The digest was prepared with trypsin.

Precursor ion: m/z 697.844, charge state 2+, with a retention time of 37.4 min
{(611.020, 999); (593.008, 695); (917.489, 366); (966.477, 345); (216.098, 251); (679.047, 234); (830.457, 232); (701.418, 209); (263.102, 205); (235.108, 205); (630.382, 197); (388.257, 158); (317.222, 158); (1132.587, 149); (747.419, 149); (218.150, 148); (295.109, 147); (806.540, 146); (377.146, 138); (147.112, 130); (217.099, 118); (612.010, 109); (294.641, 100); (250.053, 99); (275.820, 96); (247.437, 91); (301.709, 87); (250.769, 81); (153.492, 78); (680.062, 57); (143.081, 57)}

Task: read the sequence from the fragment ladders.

Precursor: m/z 697.844; charge: 2+; neutral mass: 1393.673 Da.

Start at 19.018 (water plus a proton) and follow the y series from the C-terminus:
y1 147.112: +128.094 = K
y2 218.150: +71.038 = A
y3 317.222: +99.072 = V
y4 388.257: +71.035 = A
y6 630.382: +242.125 = possibly E + L/I, or K + N
y7 701.418: +71.036 = A
y8 830.457: +129.039 = E
y9 917.489: +87.032 = S
y11 1132.587: +215.098 = possibly N + T, or Q + S
End of the y ladder to MH+: 262.09 = possibly D + F, or M + M

Starting from a proton (1.007), the b series reads from the N-terminus:
b2 263.102: +262.095 = possibly D + F, or M + M
b3 377.146: +114.044 = N

The complement of y 917.489 lies 101.05 from b 377.146: T

Combined: [262.095]NTSEA[242.125]AVAK. These steps give only the mass of each gap.

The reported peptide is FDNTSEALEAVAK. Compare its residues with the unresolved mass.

The gap of 262.095 is FD, calculated 262.095.
The gap of 242.125 is LE, calculated 242.127.
The peptide's calculated mass is 1393.673 Da.

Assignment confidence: firm
Ions assigned: 147.112 = y1 +K | 218.150 = y2 +A | 317.222 = y3 +V | 388.257 = y4 +A | 630.382 = y6 +LE | 701.418 = y7 +A | 830.457 = y8 +E | 917.489 = y9 +S | 1132.587 = y11 +NT | 263.102 = b2 +FD | 377.146 = b3 +N | 235.108 = a2